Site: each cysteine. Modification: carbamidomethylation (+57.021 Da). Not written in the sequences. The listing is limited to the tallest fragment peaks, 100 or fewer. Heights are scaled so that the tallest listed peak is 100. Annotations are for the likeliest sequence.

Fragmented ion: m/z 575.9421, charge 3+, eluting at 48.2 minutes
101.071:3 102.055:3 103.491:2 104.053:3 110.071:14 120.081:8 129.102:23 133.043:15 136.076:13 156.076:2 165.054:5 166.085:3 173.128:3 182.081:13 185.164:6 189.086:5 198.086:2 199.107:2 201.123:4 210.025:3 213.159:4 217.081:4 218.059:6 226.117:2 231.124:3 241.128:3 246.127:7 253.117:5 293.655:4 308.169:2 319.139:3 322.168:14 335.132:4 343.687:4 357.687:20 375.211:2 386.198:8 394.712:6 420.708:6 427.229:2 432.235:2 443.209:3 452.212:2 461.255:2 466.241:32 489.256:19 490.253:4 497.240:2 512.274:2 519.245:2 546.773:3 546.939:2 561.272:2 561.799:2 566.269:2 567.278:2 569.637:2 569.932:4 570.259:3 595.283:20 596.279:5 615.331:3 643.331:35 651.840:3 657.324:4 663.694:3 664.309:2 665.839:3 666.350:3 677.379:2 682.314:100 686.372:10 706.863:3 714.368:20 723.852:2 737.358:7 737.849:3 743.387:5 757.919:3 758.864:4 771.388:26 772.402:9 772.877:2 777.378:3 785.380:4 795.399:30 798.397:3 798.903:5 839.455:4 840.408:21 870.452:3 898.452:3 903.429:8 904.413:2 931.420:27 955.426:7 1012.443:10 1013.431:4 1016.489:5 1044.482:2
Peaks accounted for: {"y1": 182.081, "y2": 253.117, "y4": 466.241, "y5": 595.283, "y6": 682.314, "y7": 795.399, "y8": 955.426, "y9": 1012.443, "b3": 375.211, "b4": 432.235, "b5": 489.256, "b6++": 293.655, "b7": 643.331, "b7++": 322.168, "b8": 714.368, "b8++": 357.687, "b9": 771.388, "b9++": 386.198, "b10": 931.420, "b12++": 566.269, "b15++": 737.358, "b16++": 772.877, "y6-H2O": 664.309, "a7": 615.331, "a8": 686.372, "a10": 903.429, "p-H2O+++": 569.932, "int. IS-CO": 173.128, "int. SE-CO": 189.086, "int. IS": 201.123, "int. SE": 217.081, "int. GC": 218.059, "int. PGA": 226.117, "imm E": 102.055, "imm F": 120.081, "imm C(cam)": 133.043, "imm Y": 136.076}
Likeliest peptide: RAFGGPGAGCISEGRAY (0.99)
Modified residues: only the fixed ones; Formula: C73H112N24O23S; Mass error: -0.5 ppm; Share of listed intensity explained: 66%; Backbone bonds with an ion: 13 of 16; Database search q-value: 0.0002; Species: Homo sapiens; Measured neutral mass: 1724.804 Da; Order not fixed by the main ion series: R1-F3, G14-R15

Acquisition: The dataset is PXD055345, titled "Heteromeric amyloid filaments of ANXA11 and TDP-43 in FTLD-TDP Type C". Organism of origin: Homo sapiens. Recorded for this sample: material: prefrontal cortex, sarkosyl-insoluble filament extract; clinical group: FTLD-TDP type C; extract: sarkosyl-insoluble, chymotrypsin digest; fraction: 4. Protein cleavage by chymotrypsin. Instrument = Q Exactive Plus; fragmentation = HCD.